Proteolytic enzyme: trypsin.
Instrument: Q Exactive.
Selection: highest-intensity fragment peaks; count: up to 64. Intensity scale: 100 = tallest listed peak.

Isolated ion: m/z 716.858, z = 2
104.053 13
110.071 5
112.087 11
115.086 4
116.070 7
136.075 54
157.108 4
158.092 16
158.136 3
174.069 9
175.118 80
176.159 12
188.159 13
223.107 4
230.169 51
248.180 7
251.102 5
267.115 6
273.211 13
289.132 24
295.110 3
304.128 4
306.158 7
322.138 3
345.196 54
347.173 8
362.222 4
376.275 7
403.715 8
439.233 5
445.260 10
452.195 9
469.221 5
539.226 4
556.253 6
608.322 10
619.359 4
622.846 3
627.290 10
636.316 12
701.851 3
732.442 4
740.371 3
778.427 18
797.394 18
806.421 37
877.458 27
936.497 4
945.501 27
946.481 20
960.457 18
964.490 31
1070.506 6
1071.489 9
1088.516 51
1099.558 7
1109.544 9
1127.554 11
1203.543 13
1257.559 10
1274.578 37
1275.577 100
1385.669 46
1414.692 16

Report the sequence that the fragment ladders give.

The precursor ion at m/z 716.858 carries charge 2+, so its neutral mass is 1431.701 Da.

Beginning at water plus a proton (19.018), read the y ions from the C-terminus:
y1 175.118: +156.100 = R
y2 306.158: +131.040 = M
y3 469.221: +163.063 = Y
y4 556.253: +87.032 = S
y5 627.290: +71.037 = A
y6 740.371: +113.081 = L/I
y7 797.394: +57.023 = G
y8 960.457: +163.063 = Y
y9 1088.516: +128.059 = Q
Spacing between the final y ion and MH+: 344.19 = D with the terminal +229.16

b fragments, read from the N-terminus, starting with one proton (1.007):
b1 345.196: +344.189 = D with the terminal +229.16
b3 636.316: +291.120 = possibly Q + Y (order not shown)
b5 806.421: +170.105 = possibly A + V, or G + L/I (order not shown)
b6 877.458: +71.037 = A
b7 964.490: +87.032 = S
b8 1127.554: +163.064 = Y
Last b ion to MH+ minus water: 287.14 = possibly M + R, or T + W (order not shown)

Peptide: (+229.16)-DQYGIASYMR | calculated mass: 1431.702 Da. Caveat: nothing in these steps tells L from I.

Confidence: 0.99
Fragment assignments: 175.12 [y1], 136.08 [imm Y], 345.20 [b1], 230.17 [whole tag], 1088.52 [y9], 806.42 [b5], 964.49 [b7], 877.46 [b6], 289.13 [y2-NH3], 946.48 [b7-H2O], 797.39 [y7], 778.43 [a5], 960.46 [y8], 158.09 [y1-NH3], 104.05 [imm M], 636.32 [b3], 112.09 [imm R-NH3], 1127.55 [b8], 445.26 [a2], 627.29 [y5], 608.32 [a3], 452.20 [y3-NH3], 1071.49 [y9-NH3], 1109.54 [b8-H2O], 306.16 [y2], 1099.56 [a8], 556.25 [y4], 1070.51 [y9-H2O], 267.12 [internal YM-CO], 251.10 [internal SY], 469.22 [y3], 223.11 [internal SY-CO], 304.13 [internal ASY-H2O], 157.11 [y1-H2O], 539.23 [y4-NH3], 936.50 [a7], 740.37 [y6], 295.11 [internal YM], 322.14 [internal ASY]